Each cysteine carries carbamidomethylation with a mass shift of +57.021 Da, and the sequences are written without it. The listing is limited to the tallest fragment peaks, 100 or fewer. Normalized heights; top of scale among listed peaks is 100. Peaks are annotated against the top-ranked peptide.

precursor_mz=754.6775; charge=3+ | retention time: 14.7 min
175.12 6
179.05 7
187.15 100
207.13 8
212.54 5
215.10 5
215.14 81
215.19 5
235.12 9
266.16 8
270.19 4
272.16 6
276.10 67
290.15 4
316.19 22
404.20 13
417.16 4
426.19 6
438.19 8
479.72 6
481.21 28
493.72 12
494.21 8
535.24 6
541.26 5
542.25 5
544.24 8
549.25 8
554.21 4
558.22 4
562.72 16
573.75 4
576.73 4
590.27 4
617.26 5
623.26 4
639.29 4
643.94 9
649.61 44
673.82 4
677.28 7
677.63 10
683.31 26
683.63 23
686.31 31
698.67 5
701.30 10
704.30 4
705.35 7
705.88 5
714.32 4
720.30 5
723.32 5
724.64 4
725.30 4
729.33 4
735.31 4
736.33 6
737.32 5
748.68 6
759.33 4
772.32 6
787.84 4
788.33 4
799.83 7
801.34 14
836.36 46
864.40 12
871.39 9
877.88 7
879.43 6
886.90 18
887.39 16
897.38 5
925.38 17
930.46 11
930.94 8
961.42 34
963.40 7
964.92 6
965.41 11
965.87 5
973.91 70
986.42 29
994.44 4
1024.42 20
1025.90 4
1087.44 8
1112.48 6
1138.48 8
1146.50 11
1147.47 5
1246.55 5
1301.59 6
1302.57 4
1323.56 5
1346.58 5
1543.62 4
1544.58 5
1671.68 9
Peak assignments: 179.05 y1 | 187.15 a2 | 215.14 b2 | 266.16 int. HK | 276.10 y2 | 316.19 b3 | 404.20 y3 | 481.21 y7++ | 541.26 y4 | 549.25 int. PGGHAE | 558.22 int. PYCH | 573.75 y9++ | 649.61 y17+++ | 686.31 int. PYCHK | 701.30 y5 | 748.68 p-H2O+++ | 799.83 y13++ | 925.38 y16++ | 961.42 y7 | 964.92 y17-H2O++ | 965.41 y17-NH3++ | 973.91 y17++ | 1024.42 y18++ | 1146.50 y9 | 1301.59 b13
Candidate peptides: {"TLTPGGHAEHDGQPYCHKPC": "99%"}
PTMs: only the fixed ones
Monoisotopic mass: 2260.9742 Da
Precursor error: +16.1 ppm
Intensity explained: 52%
Cleavages seen: 11 of 19
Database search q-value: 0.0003
Protein match: Cysteine-rich protein 2 (CRIP2, P52943)
Position in protein: 159-178
Taxon: Homo sapiens
Measured neutral mass: 2261.011 Da
Peptide ends: one end was not made by the enzyme

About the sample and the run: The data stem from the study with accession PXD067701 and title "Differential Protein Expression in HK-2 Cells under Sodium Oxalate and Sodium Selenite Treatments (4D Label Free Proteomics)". This sample is of Homo sapiens origin. Conditions of this sample: strain: HK-2; material: cells; treatment: sodium oxalate. The enzyme used for digestion was trypsin. Instrument: Q Exactive; fragmentation: HCD.